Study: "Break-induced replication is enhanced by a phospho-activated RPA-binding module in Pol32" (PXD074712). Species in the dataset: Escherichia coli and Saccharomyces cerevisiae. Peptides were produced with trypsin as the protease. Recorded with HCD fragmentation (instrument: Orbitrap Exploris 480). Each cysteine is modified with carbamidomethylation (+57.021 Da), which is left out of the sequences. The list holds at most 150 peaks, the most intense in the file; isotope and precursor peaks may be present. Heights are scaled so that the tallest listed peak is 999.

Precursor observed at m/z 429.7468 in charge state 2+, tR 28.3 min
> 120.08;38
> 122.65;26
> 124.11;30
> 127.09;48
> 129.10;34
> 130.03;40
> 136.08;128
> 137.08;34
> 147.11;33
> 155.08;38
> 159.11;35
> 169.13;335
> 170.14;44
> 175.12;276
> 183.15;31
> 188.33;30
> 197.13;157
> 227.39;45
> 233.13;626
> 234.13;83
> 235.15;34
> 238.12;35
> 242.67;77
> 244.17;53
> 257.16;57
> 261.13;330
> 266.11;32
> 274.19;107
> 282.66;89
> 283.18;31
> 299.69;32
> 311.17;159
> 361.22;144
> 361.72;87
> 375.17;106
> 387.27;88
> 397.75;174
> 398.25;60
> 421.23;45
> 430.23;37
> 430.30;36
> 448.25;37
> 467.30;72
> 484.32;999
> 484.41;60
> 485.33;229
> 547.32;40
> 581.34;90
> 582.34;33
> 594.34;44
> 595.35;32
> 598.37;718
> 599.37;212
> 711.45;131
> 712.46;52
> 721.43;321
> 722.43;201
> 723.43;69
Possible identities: {"M(ox)LNPIVR": "99%"}
Molecular formula: C37H67N11O10S; Theoretical neutral mass: 857.4793 Da; Precursor error: -0.3 ppm; Share of listed intensity explained: 68%; Bonds covered: 6 of 6; Species: Escherichia coli
Identified fragments:
y1	175.12
b2-CH4SO	197.13
a2	233.13
a2 isotope	234.13
y4^2+	242.67
y2-NH3	257.16
b2	261.13
y2	274.19
y5^2+	299.69
b3-CH4SO	311.17
b3	375.17
y3	387.27
p-CH4SO^2+	397.75
p-CH4SO^2+ isotope	398.25
p-NH3^2+	421.23
y4-NH3	467.30
y4	484.32
y4 isotope	485.33
y5-NH3	581.34
y5-NH3 isotope	582.34
y5	598.37
y5 isotope	599.37
y6	711.45
y6 isotope	712.46